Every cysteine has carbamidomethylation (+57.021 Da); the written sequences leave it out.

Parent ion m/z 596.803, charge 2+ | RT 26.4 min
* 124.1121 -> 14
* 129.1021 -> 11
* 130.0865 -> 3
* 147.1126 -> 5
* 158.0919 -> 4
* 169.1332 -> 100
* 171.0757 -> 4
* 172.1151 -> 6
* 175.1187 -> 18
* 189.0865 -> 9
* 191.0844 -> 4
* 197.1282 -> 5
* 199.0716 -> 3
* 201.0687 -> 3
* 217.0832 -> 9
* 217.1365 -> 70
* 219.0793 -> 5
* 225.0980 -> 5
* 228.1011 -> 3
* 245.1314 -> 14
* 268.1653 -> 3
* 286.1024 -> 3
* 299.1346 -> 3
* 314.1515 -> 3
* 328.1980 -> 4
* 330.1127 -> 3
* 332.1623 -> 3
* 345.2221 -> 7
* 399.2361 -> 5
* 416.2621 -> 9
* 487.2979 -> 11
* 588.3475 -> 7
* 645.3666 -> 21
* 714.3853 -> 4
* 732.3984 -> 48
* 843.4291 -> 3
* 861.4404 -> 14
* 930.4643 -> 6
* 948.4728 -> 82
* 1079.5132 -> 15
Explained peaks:
175.12 → y1 +R
345.22 → y3 +GI
416.26 → y4 +A
487.30 → y5 +A
588.35 → y6 +T
645.37 → y7 +G
732.40 → y8 +S
861.44 → y9 +E
948.47 → y10 +S
1079.51 → y11 +M
245.13 → b2 +IM
332.16 → b3 +S
158.09 → y1-NH3
328.20 → y3-NH3
399.24 → y4-NH3
714.39 → y8-H2O
843.43 → y9-H2O
930.46 → y10-H2O
314.15 → b3-H2O
217.14 → a2
189.09 → internal SE-CO
191.08 → internal MS-CO
199.07 → internal SE-H2O
201.07 → internal MS-H2O
217.08 → internal SE
219.08 → internal MS
Assignment: IMSESGTAAGIR
Est. probability: 0.99
PTMs: none | Molecular formula: C48H85N15O18S | Matched intensity: 69% | Bonds covered: 10 of 11 | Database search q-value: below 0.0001 | Measured neutral mass: 1191.591 Da | Order not shown by the fragments: G10-I11

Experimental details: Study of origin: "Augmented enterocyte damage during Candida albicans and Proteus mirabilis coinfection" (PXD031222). Species in the dataset: Candida albicans and Proteus mirabilis HI4320. Sample conditions: strain: HI4320; medium: KBM cell culture medium; treatment: none (unconditioned medium); time: 5 h. Digested with trypsin. Analysis was carried out on Q Exactive HF.